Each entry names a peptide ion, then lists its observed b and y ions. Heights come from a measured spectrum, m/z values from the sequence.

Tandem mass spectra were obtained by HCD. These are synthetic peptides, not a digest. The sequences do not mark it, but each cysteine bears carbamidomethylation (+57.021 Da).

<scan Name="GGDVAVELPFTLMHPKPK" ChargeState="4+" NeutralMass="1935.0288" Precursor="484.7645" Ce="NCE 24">
<masses>951.544 850.497 768.934 741.378 737.413 719.400 654.878 628.294 608.003 606.372 598.336 569.660 549.810 512.958 499.251 469.313 436.921 400.183 399.227 329.146 244.166 230.077 147.113 115.050</masses>
<heights>4 1 2 4 2 12 13 22 1 4 100 2 8 2 7 7 5 7 39 5 7 4 5 2</heights>
<ann>"y8" "y7" "y13^2" "b8" "y6" "y12^2" "y11^2" "b7" "y16^3" "y5" "y10^2" "y15^3" "y9^2" "y13^3" "b6" "y4" "y11^3" "b5" "y10^3" "b4" "y2" "b3" "y1" "b2"</ann>
</scan>

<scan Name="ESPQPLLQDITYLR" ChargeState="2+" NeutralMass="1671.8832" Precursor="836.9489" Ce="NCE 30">
<masses>1359.763 1231.704 1134.652 1021.568 908.484 780.425 765.414 728.912 665.398 616.356 552.314 451.266 442.193 175.119</masses>
<heights>5 100 6 21 30 13 4 20 9 42 7 4 11 10</heights>
<ann>"y11" "y10" "y9" "y8" "y7" "y6" "b7" "y12^2" "y5" "y10^2" "y4" "y3" "b4" "y1"</ann>
</scan>

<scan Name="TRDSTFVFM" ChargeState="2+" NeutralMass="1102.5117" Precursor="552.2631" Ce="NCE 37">
<masses>954.468 807.400 708.331 561.263 460.215 373.183 297.127 258.156 150.058</masses>
<heights>13 79 100 17 1 4 49 3 47</heights>
<ann>"b8" "b7" "b6" "b5" "b4" "b3" "y2" "b2" "y1"</ann>
</scan>